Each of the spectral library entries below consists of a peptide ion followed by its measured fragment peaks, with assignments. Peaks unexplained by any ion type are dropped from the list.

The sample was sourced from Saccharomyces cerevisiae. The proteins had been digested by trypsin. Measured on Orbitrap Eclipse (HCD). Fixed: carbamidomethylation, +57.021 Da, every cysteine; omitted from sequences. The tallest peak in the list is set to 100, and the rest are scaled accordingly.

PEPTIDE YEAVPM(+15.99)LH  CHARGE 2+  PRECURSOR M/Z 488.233
mz: 156.0768 rel_int: 17.3 id: y1, mz: 265.1180 rel_int: 73.8 id: a2
mz: 269.1591 rel_int: 21.4 id: y2, mz: 293.1121 rel_int: 57.6 id: b2
mz: 358.1805 rel_int: 46.4 id: PM(+15.99)L internal, mz: 364.1499 rel_int: 35.0 id: b3
mz: 449.2509 rel_int: 27.2 id: y4-64, mz: 513.2473 rel_int: 100.0 id: y4
mz: 619.3535 rel_int: 19.9 id: y6-64, mz: 683.3571 rel_int: 22.0 id: y6
Confidence: 99%